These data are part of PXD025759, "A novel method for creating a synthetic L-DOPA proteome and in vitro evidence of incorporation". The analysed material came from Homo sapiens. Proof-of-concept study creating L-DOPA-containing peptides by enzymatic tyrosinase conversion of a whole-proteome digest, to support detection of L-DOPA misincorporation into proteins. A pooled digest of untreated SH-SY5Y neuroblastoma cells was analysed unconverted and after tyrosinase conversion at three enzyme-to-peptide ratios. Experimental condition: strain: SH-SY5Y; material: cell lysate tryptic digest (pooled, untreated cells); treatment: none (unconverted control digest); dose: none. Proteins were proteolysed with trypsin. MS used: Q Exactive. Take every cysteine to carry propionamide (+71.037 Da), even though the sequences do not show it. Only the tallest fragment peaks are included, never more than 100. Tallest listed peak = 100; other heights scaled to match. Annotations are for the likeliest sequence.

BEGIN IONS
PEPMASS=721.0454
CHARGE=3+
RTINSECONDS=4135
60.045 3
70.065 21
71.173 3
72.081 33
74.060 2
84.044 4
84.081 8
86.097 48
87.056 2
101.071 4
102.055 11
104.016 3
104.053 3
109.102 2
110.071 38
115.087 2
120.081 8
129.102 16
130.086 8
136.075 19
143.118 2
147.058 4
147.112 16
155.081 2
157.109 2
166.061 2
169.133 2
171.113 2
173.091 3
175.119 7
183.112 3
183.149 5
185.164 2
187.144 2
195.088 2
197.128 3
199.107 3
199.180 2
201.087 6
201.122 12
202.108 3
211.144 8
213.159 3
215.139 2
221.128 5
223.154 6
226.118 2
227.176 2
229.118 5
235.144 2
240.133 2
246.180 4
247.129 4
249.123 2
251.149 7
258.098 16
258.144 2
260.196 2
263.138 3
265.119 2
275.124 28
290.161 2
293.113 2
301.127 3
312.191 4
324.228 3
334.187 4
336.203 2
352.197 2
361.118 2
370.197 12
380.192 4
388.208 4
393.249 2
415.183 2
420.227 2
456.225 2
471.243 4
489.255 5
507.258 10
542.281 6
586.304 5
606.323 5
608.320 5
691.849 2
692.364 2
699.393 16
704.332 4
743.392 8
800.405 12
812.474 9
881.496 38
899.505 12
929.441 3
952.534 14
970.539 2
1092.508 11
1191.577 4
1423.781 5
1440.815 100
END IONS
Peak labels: 60.045 is Imm-S, 70.065 is Imm-P, 72.081 is Imm-V, 74.060 is y1++, 84.044 is Imm-E-H2O, 84.081 is Imm-K-NH3, 86.097 is Imm-L/I, 102.055 is Imm-E, 110.071 is Imm-H, 129.102 is y1-H2O, 130.086 is y1-NH3, 136.075 is Imm-Y, 143.118 is internal-AV-CO, 147.112 is y1, 171.113 is internal-AV, 183.112 is internal-LS-H2O, 183.149 is internal-PL-CO, 187.144 is internal-IT-CO, 195.088 is internal-GH, 197.128 is internal-IT-H2O, 199.107 is internal-TP, 199.180 is internal-LL-CO, 201.122 is internal-LS, 211.144 is internal-PL, 215.139 is internal-IT, 223.154 is internal-HI-CO, 227.176 is internal-LL, 235.144 is internal-VY-CO, 240.133 is internal-SAV-H2O, 246.180 is y2, 247.129 is a2, 251.149 is internal-HI, 258.144 is internal-SAV, 263.138 is internal-VY, 265.119 is internal-YE-CO, 275.124 is b2, 293.113 is internal-YE, 312.191 is internal-ITP, 324.228 is internal-PLL, 334.187 is internal-HIT-H2O, 352.197 is internal-HIT, 370.197 is b3-H2O, 388.208 is b3, 420.227 is y3, 456.225 is y8-H2O++, 471.243 is b4-H2O, 489.255 is b4, 507.258 is y4, 586.304 is b5, 606.323 is y5, 699.393 is b6, 800.405 is y7, 812.474 is b7, 881.496 is b8-H2O, 899.505 is b8, 929.441 is y8, 952.534 is b9-H2O, 970.539 is b9, 1092.508 is y9, 1191.577 is y10
Candidate: HHITPLLSAVYEGHVSCVK (confident)
Modifications: only the fixed ones; Elemental formula: C97H153N27O27S; Monoisotopic mass: 2160.1150 Da; Precursor mass error: -0.3 ppm; Explained intensity: 68%; Protein match: Myotrophin (MTPN, P58546); Position in protein: 67-85; Order taken from the database: G13-H14